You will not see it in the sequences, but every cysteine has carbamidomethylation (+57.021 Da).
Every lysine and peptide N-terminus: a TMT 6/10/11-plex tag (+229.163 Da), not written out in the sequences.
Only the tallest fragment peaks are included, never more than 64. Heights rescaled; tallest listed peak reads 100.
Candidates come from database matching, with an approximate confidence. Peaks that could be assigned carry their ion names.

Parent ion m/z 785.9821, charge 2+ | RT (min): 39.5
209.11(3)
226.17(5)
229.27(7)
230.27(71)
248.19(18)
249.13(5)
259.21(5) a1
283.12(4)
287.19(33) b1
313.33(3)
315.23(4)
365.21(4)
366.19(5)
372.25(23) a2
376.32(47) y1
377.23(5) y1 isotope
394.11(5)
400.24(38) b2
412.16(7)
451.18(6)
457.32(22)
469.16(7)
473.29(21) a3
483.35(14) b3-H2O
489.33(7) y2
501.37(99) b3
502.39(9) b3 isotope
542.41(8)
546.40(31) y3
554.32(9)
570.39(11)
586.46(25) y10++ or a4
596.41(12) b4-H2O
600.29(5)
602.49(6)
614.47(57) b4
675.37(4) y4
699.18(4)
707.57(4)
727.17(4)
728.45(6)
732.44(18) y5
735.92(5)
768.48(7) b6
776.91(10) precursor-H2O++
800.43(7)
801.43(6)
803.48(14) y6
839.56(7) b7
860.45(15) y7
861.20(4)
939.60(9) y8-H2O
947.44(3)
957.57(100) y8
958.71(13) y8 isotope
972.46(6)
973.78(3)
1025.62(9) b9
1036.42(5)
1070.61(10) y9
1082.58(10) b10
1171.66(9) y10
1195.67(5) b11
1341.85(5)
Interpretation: GLTLPGAGEGIK (firm, 99%)
Modified residues: only the fixed ones
Molecular formula: C65[13C]8H125N15[15N]2O20
Theoretical neutral mass: 1569.9496 Da
Mass error: +0.0 ppm
Share of listed intensity explained: 71%
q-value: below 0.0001
Protein's organism: Mus musculus
Precursor neutral mass: 1569.950 Da

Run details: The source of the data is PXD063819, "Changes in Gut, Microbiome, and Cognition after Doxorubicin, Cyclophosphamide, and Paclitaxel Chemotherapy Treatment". Material from Mus musculus was analysed. Mice were treated with chemotherapy (doxorubicin, cyclophosphamide and paclitaxel) to relate intestinal inflammation, gut microbiome changes and cognitive changes. Proteins were quantified in one TMT multiplex combining treated and control samples, split into basic-pH super-fractions. Enzyme: trypsin. Analysis was carried out on Orbitrap Eclipse. Fragment masses are of low resolution, good to about 0.5 m/z.